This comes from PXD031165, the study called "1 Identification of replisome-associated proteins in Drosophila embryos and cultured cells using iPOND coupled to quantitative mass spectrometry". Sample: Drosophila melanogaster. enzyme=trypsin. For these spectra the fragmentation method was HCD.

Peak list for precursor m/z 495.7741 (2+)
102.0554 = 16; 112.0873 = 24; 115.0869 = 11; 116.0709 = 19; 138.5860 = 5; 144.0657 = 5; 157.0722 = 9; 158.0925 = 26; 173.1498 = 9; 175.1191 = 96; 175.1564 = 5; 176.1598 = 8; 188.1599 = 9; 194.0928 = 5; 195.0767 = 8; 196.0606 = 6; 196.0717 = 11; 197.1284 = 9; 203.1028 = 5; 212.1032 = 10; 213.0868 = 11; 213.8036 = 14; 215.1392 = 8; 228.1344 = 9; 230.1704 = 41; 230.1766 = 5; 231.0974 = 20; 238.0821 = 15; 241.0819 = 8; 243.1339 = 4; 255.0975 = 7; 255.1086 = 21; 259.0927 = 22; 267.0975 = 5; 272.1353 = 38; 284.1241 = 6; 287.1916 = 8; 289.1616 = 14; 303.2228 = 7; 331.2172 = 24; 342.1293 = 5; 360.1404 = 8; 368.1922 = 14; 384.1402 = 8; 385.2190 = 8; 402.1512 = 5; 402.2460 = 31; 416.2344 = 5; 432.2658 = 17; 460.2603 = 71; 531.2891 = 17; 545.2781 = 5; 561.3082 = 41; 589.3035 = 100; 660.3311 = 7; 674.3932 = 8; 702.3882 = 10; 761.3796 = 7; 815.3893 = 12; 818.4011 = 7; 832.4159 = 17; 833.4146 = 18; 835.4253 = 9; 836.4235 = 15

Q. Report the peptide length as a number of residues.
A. Residues: 7.

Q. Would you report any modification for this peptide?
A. Yes. To be listed: a TMT 6/10/11-plex tag on the N-terminus.

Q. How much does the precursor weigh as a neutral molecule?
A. Neutral mass: 989.534 Da; formula: (m/z − 1.00728) × 2.

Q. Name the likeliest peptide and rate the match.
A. (+229.16)-TEEAGVR
Assignment confidence: fairly high

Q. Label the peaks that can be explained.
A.
mz,ion
589.3035,b3
175.1191,y1
460.2603,b2
561.3082,a3
230.1704,cleaved tag
402.2460,y4
158.0925,y1-NH3
112.0873,immonium R-NH3
331.2172,b1
259.0927,int EE
231.0974,int EE-CO
432.2658,a2
531.2891,y5
102.0554,immonium E
228.1344,int AGV
241.0819,int EE-H2O
385.2190,y4-NH3
303.2228,a1

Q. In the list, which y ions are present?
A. y1, y4 and y5.

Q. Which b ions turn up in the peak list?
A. b1, b2 and b3.

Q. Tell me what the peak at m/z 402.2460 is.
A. The peak at m/z 402.2460 is the ion y4, which here means the last 4 residues (AGVR), charge 1+.

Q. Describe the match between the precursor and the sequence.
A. The error is -0.8 ppm, given a calculated m/z of 495.7745.